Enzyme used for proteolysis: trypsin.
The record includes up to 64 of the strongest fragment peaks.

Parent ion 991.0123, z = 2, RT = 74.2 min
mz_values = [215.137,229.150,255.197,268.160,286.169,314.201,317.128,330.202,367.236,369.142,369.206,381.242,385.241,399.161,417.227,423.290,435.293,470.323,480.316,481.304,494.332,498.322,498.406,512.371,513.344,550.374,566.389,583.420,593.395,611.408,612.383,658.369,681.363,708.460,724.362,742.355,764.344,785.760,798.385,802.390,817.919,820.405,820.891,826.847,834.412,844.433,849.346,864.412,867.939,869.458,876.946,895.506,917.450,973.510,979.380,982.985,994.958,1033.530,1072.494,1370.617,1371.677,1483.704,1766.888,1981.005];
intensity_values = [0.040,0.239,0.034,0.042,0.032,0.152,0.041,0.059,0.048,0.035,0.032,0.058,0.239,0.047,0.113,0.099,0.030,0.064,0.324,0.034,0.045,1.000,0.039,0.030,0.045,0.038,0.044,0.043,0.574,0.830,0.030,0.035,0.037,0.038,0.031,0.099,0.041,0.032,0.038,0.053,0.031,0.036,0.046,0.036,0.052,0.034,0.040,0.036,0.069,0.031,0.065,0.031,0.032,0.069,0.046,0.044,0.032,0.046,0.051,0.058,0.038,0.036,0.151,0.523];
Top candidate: TIVALLPDSGDRYYSTPL
Probability correct: 99%
Modifications: none; Chemical formula: C90H141N21O29; Calculated monoisotopic mass: 1980.0204 Da; Precursor error: -5.2 ppm; Backbone bonds with an ion: 9 of 17; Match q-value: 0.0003; Measured neutral mass: 1980.010 Da; Peptide ends: one end was not made by the enzyme; Stretches of unproven order: T1-I2, D8-Y14, P17-L18
Marked peaks:
* 498.32 = b5
* 611.41 = b6
* 593.40 = b6-H2O
* 1981.01 = precursor
* 480.32 = b5-H2O
* 229.15 = y2
* 385.24 = b4
* 314.20 = b3
* 1766.89 = y16
* 417.23 = y4
* 742.36 = y13²⁺
* 867.94 = b16-H2O²⁺
* 876.95 = b16²⁺
* 330.20 = y3
* 1370.62 = y12
* 834.41 = y15²⁺
* 367.24 = b4-H2O
* 215.14 = b2
* 708.46 = b7
* 1483.70 = y13
* 817.92 = b15-NH3²⁺